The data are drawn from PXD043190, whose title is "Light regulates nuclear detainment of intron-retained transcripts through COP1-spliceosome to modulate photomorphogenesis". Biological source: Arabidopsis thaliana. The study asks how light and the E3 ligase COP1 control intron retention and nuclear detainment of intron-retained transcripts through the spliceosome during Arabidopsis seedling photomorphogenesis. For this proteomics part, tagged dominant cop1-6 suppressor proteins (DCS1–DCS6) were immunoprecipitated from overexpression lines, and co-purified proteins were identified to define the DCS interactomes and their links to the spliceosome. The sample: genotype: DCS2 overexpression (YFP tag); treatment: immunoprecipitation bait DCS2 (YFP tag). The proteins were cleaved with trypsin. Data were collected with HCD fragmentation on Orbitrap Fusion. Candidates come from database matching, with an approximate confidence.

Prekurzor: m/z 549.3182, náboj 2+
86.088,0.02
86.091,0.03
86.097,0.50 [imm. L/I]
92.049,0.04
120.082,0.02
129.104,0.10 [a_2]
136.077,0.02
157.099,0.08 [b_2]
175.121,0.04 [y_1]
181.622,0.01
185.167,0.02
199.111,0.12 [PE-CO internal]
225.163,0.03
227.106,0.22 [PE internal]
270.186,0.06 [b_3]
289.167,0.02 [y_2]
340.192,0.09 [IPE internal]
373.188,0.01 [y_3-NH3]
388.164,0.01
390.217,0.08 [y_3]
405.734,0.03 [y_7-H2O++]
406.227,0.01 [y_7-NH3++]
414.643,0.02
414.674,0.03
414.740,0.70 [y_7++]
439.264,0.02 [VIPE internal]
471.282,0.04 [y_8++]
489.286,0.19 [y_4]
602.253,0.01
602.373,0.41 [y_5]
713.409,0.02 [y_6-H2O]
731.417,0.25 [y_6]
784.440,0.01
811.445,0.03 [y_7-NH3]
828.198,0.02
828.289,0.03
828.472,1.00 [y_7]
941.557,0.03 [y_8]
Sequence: GVIPEIVTNR
Estimated confidence: 0.99
Other candidates: -
PTMs: none | Chemical formula: C48H84N14O15 | Theoretical neutral mass: 1096.6241 Da | Bonds covered: 8 of 9 | Order taken from the database: G1-V2